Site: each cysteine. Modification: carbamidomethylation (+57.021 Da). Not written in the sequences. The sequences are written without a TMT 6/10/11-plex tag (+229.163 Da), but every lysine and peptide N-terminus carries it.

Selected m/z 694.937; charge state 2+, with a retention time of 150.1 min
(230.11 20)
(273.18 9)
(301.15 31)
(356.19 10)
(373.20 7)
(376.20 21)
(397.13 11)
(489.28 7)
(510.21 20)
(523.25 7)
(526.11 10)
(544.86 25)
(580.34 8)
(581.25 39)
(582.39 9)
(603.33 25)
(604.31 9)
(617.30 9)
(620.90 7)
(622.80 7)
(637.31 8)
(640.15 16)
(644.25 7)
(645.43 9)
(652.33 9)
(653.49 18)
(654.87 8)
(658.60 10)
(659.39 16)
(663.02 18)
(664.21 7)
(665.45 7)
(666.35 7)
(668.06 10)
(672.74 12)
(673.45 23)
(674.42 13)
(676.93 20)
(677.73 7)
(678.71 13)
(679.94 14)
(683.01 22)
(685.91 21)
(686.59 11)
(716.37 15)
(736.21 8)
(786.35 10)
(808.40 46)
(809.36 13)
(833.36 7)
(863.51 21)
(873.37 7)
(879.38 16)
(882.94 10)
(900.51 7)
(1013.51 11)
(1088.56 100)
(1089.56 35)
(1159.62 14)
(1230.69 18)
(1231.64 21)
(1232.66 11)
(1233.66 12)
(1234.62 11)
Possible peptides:
  APQFINLK (very high, 98%)
PTMs: only the fixed ones | Calculated mass: 1387.8593 Da | Share of listed intensity explained: 40% | Bonds covered: 6 of 7 | Source protein: PHD finger protein 3 (Phf3, B2RQG2) | Protein positions: 1627-1634 | Neutral mass: 1387.859 Da | Order not shown by the fragments: P2-Q3
Fragment ions: y1 at 376.20, y2 at 489.28, y3 at 603.33, y4 at 716.37, y5 at 863.51, y7 at 1088.56, y7++ at 544.86, b1 at 301.15, b3 at 526.11, b4 at 673.45, b5 at 786.35, b6 at 900.51, b7 at 1013.51, a1 at 273.18, prec-H2O++ at 685.91, y3 13C at 604.31, b4 13C at 674.42, y7 13C at 1089.56

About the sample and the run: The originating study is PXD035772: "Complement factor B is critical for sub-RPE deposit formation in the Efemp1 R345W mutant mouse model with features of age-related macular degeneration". Sample from Mus musculus. The digestion used trypsin. Fragmentation by CID; spectra measured on Orbitrap Fusion Lumos. The fragment scans are low resolution (about ±0.5 m/z).